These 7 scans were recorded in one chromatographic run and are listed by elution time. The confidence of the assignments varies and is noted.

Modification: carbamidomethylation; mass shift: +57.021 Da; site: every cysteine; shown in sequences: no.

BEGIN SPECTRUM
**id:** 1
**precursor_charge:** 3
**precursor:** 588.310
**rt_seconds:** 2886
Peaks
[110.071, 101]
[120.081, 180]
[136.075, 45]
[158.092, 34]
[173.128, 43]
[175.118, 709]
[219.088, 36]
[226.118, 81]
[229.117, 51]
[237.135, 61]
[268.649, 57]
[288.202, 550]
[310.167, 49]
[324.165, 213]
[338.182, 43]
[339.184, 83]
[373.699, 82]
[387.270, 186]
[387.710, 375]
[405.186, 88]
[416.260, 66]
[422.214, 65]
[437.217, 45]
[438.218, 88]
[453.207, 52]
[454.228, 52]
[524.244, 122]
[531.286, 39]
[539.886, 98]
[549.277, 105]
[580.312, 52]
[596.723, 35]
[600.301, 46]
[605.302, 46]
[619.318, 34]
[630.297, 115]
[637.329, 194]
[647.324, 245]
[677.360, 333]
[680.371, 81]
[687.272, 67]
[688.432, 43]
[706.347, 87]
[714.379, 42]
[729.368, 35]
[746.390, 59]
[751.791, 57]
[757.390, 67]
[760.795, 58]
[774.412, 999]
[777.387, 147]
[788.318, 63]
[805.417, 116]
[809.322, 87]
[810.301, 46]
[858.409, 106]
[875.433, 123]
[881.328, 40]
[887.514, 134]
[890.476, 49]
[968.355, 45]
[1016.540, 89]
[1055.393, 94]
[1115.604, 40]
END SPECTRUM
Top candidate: (+42.01)-GHVSPQVELPPYLER (98%)
Theoretical neutral mass: 1761.9050 Da
Organism: Homo sapiens
Fragment annotation:
immonium H	110.071
immonium Y	136.075
y1-NH3	158.092
y1	175.118
b2-H2O	219.088
int(PQ)	226.118
int(VE)	229.117
int(HV)	237.135
int(HVS)	324.165
y5²⁺	339.184
y6²⁺	387.710
b4-H2O	405.186
int(PQVE)	454.228
y4	580.312
int(PPYLE)	600.301
b6-H2O	630.297
y5	677.360
y12²⁺	714.379
b7-H2O	729.368
y6-NH3	757.390
y6	774.412
b8-H2O	858.409
y8	1016.540
y9	1115.604

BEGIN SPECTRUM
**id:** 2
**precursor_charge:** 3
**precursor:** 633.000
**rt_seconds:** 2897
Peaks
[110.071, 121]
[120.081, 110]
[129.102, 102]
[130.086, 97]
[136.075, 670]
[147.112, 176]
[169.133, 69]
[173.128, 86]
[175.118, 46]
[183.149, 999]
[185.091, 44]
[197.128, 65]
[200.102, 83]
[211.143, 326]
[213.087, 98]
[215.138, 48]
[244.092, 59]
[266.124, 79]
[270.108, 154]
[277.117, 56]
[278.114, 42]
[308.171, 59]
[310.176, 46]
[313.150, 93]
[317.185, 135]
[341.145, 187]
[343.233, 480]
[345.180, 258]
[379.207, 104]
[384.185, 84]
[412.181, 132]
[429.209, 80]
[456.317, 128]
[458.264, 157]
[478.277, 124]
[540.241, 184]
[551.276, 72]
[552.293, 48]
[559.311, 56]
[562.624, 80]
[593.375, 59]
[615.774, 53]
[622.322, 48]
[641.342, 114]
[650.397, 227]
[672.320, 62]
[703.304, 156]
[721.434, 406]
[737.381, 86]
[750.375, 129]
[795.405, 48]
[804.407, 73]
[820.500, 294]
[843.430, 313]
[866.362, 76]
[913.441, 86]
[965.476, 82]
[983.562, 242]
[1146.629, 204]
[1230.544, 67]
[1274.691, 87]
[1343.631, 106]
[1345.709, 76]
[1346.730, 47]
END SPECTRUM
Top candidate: PLPDGAAQYYVAGHLPVK selected as M+1 (90%)
Theoretical neutral mass: 1894.9941 Da
Organism: Homo sapiens
Fragment annotation:
immonium H	110.071
y1-H2O	129.102
y1-NH3	130.086
immonium Y	136.075
y1	147.112
int(PV-CO)	169.133
a2	183.149
int(PD-CO)	185.091
int(PV)	197.128
int(AQ)	200.102
b2	211.143
int(PD)	213.087
int(DGA)	244.092
int(AGH)	266.124
int(PDG)	270.108
int(GHL)	308.171
y6-NH3²⁺	317.185
int(PDGA)	341.145
y3	343.233
int(AGHL)	379.207
int(PDGAA)	412.181
y4	456.317
int(PDGAAQ)	540.241
b6	551.276
y16³⁺	562.624
y5	593.375
b7	622.322
y6	650.397
y7	721.434
b8	750.375
y8	820.500
y16²⁺	843.430
b9	913.441
y9	983.562
y10	1146.629
y11	1274.691

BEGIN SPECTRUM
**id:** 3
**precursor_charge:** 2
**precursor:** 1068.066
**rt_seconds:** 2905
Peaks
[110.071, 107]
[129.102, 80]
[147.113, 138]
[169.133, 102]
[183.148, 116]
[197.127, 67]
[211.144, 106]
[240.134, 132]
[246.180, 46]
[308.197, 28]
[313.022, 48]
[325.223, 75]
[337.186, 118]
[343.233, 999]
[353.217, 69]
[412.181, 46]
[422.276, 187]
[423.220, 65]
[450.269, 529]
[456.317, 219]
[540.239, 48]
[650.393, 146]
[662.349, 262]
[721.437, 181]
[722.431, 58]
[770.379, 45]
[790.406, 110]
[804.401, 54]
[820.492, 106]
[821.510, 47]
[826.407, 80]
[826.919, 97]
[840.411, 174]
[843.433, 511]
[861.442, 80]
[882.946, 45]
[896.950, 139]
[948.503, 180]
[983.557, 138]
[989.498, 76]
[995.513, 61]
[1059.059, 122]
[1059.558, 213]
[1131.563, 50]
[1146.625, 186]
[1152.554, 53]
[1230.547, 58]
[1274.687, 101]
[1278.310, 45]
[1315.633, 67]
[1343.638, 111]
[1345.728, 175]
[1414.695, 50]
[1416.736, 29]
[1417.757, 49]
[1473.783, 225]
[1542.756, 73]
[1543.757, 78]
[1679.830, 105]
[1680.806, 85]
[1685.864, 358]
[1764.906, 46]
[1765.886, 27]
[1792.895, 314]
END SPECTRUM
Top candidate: (-17.03)-QKPLPDGAAQYYVAGHLPVK (99%)
Theoretical neutral mass: 2134.1211 Da
Organism: Homo sapiens
Fragment annotation:
immonium H	110.071
y1-H2O	129.102
y1	147.113
int(PV-CO)	169.133
int(PL-CO)	183.148
int(PV)	197.127
int(PL)	211.144
b2	240.134
y2	246.180
int(PLP)	308.197
y3-H2O	325.223
b3	337.186
y3	343.233
int(PDGAA)	412.181
a4	422.276
int(PLPD)	423.220
b4	450.269
y4	456.317
int(PDGAAQ)	540.239
y6	650.393
b6	662.349
y7	721.437
b8	790.406
y8	820.492
b16²⁺	840.411
y16²⁺	843.433
b9	861.442
b17²⁺	896.950
y18²⁺	948.503
y9	983.557
b10	989.498
precursor-H2O²⁺	1059.059
precursor-NH3²⁺	1059.558
y10	1146.625
b11	1152.554
y11	1274.687
b12	1315.633
y12	1345.728
b13	1414.695
y14	1473.783
b15	1542.756
b15 M+1	1543.757
b16	1679.830
y16	1685.864
a17	1764.906
b17	1792.895

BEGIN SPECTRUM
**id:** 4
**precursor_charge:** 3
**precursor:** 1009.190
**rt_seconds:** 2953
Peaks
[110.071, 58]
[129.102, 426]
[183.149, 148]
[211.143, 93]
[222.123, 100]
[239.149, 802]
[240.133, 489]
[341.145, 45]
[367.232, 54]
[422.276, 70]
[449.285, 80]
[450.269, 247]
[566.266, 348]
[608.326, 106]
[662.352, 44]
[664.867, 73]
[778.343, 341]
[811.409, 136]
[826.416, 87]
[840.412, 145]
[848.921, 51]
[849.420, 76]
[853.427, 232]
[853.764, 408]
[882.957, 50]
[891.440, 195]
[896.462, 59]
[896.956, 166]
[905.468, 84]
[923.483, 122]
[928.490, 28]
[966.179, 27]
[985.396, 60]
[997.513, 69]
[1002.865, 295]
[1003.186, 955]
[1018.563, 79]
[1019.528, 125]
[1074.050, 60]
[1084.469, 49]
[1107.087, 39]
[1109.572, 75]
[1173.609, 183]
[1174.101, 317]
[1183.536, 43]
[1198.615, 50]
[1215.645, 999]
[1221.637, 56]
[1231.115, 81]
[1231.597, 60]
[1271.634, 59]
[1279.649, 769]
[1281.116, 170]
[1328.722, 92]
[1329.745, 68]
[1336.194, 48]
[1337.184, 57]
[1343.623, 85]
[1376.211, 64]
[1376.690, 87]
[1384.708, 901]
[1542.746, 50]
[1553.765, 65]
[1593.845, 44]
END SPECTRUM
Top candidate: QKPLPDGAAQYYVAGHLPVKLPDYNNR selected as M+1 (90%)
Theoretical neutral mass: 3023.5617 Da
Organism: Homo sapiens
Fragment annotation:
immonium H	110.071
int(PL-CO)	183.149
int(PL)	211.143
b2-H2O	239.149
b2-NH3	240.133
y5²⁺	341.145
b4-H2O	449.285
b4-NH3	450.269
y4	566.266
y10²⁺	608.326
b6-NH3	662.352
y11²⁺	664.867
y6	778.343
b16-NH3²⁺	840.412
b16²⁺	848.921
b16²⁺ M+1	849.420
y7	891.440
b17-H2O²⁺	896.462
b17-NH3²⁺	896.956
b17²⁺	905.468
y16²⁺	928.490
y26³⁺	966.179
precursor-H2O³⁺	1002.865
precursor-NH3³⁺	1003.186
y8	1019.528
y18²⁺	1074.050
y19²⁺	1109.572
y21²⁺	1173.609
y21²⁺ M+1	1174.101
y10-NH3	1198.615
y10	1215.645
b23-NH3²⁺	1221.637
y22²⁺	1231.115
y23²⁺	1279.649
y11	1328.722
y24²⁺	1336.194
y25-NH3²⁺	1376.211
y25²⁺	1384.708
b15-NH3	1542.746
y14	1593.845

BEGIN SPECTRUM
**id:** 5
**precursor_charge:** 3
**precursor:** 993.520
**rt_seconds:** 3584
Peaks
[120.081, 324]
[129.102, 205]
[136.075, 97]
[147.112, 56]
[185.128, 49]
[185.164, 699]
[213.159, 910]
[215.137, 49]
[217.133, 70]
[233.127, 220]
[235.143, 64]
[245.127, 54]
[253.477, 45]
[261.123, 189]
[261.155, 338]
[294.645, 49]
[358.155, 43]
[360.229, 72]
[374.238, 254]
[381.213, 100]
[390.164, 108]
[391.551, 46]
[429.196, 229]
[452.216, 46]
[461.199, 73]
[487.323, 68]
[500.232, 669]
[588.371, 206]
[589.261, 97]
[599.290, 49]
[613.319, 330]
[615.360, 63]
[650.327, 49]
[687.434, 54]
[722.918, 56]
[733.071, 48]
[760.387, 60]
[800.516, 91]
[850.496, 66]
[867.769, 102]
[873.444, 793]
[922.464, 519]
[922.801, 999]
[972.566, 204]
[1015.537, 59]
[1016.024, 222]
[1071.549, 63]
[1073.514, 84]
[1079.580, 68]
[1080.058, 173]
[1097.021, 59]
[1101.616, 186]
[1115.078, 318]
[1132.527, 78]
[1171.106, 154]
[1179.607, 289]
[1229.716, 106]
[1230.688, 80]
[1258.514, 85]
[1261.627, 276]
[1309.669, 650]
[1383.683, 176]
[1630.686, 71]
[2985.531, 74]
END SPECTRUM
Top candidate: VIFPYEAQNDDELTIKEGDIVTLINK selected as M+1 (90%)
Theoretical neutral mass: 2976.5332 Da
Organism: Homo sapiens
Fragment annotation:
immonium F	120.081
y1-H2O	129.102
immonium Y	136.075
y1	147.112
a2	185.164
b2	213.159
int(LT)	215.137
int(FP-CO)	217.133
int(PY-CO)	233.127
int(FP)	245.127
int(PY)	261.123
y2	261.155
b3	360.229
y3	374.238
int(PYE)	390.164
y4	487.323
y5	588.371
int(PYEAQ)	589.261
y11²⁺	615.360
y6	687.434
y7	800.516
y23³⁺	873.444
y24³⁺	922.464
y24³⁺ M+1	922.801
y9	972.566
y18²⁺	1015.537
y19²⁺	1079.580
y10	1101.616
y20²⁺	1115.078
y21-NH3²⁺	1171.106
y21²⁺	1179.607
y11	1229.716
y23²⁺	1309.669

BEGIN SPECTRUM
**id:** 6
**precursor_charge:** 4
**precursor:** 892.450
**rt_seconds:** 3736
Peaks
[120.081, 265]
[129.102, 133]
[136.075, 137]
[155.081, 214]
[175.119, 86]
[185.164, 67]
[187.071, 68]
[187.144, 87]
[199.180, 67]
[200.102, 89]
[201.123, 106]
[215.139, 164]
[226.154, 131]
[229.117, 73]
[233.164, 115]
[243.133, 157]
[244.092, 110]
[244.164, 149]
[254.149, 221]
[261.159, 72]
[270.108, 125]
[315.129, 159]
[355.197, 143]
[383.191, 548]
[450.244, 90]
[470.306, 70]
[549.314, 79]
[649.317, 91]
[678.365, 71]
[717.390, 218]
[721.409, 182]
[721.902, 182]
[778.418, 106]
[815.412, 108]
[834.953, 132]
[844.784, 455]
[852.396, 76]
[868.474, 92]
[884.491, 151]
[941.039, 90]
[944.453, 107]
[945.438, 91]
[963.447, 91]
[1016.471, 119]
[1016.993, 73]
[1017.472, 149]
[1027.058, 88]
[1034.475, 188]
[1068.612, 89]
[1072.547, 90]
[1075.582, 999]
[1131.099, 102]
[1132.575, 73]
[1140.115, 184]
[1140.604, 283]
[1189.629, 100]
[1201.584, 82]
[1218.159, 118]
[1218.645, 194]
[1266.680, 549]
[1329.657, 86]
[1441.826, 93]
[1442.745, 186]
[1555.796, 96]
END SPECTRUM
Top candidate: ITFTGEADQAPGVEPGDIVLLLQEKEHEVFQR selected as M+1 (90%)
Theoretical neutral mass: 3564.8100 Da
Organism: Homo sapiens
Fragment annotation:
immonium F	120.081
int(PG)	155.081
y1	175.119
int(GE)	187.071
a2	187.144
int(QA)	200.102
int(VE-CO)	201.123
b2	215.139
int(VE)	229.117
int(DQ)	244.092
int(PGV)	254.149
int(PGD)	270.108
int(ADQ)	315.129
int(PGVE)	383.191
y3	450.244
y4	549.314
b6	649.317
y5	678.365
y18³⁺	717.390
y12²⁺	778.418
y6	815.412
y13²⁺	834.953
y22³⁺	844.784
y23³⁺	868.474
y14²⁺	884.491
y15²⁺	941.039
y7	944.453
b9-H2O	945.438
b9	963.447
b10-H2O	1016.471
b10-NH3	1017.472
y17²⁺	1027.058
b10	1034.475
y8	1072.547
y18²⁺	1075.582
y19-H2O²⁺	1131.099
y19²⁺	1140.115
y20²⁺	1189.629
y9	1201.584
y21²⁺	1218.159
y22²⁺	1266.680
y10	1329.657
y11	1442.745
y12	1555.796

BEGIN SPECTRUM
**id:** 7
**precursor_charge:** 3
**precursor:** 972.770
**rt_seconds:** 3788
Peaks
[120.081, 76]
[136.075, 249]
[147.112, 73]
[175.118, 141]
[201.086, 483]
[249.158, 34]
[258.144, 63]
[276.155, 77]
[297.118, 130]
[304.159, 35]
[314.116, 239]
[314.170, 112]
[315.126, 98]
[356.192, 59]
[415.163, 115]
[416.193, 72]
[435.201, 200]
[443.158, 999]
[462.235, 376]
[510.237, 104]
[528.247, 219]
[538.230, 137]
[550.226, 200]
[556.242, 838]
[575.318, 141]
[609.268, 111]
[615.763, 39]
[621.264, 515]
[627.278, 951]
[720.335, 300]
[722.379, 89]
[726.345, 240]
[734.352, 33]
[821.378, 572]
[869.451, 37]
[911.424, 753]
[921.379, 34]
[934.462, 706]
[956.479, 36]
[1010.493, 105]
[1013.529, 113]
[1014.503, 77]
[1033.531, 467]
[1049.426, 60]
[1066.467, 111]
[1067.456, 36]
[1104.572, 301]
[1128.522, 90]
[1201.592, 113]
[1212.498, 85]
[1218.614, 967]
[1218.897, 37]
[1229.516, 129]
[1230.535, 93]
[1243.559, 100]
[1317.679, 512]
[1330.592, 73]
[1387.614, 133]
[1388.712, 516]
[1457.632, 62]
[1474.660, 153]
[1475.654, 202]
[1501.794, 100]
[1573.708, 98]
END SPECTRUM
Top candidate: EANFFGSN(+0.98)AQYIVSGSDDGSFFIWEK (60%) or EANFFGSNAQ(+0.98)YIVSGSDDGSFFIWEK (20%) or EANFFGSNAQYIVSGSDDGSFFIWEK selected as M+1 (15%)
Organism: Homo sapiens
Fragment annotation for the leading candidate:
immonium F	120.081
immonium Y	136.075
y1	147.112
b2	201.086
y2-H2O	258.144
y2	276.155
b3-H2O	297.118
b3	315.126
y3	462.235
y4	575.318
b5	609.268
y5	722.379
y6	869.451
b9-H2O	921.379
y7	956.479
b10-H2O	1049.426
b10	1067.456
y9	1128.522
b11-H2O	1212.498
y10	1243.559
y11	1330.592
y12	1387.614
y13-NH3	1457.632
y13	1474.660
y13 M+1	1475.654
y14	1573.708

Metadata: Source organism: Homo sapiens. Digested with trypsin. Fragmentation mode: HCD.